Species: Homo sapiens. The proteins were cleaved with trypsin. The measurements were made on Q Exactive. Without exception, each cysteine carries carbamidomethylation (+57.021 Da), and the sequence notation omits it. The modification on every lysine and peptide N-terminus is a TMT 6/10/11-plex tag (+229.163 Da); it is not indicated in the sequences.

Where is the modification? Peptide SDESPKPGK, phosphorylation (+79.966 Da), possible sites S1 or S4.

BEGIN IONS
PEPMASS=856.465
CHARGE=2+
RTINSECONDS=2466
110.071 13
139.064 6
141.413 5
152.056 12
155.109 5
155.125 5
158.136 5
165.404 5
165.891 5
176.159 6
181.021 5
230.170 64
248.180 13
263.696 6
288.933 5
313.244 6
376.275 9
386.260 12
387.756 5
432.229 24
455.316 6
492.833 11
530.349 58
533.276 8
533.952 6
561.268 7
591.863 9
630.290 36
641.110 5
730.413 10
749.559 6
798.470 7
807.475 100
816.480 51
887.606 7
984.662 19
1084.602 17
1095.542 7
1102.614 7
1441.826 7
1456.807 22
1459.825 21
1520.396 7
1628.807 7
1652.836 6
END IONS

Modification site S4, peptide SDES[Phospho]PKPGK. The site that agrees with b2 at 432.229 and b3 at 561.268 is S4 and not S1.

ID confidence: high
Annotated peaks: 376.275 (y1) | 530.349 (y3) | 887.606 (y4) | 984.662 (y5) | 492.833 (y5^2) | 432.229 (b2) | 561.268 (b3) | 591.863 (y7-98^2) | 630.290 (b4-98) | 1084.602 (b6-98) | 533.276 (a3) | 807.475 (p-98^2) | 455.316 (int. PK) | 230.170 (cleaved tag)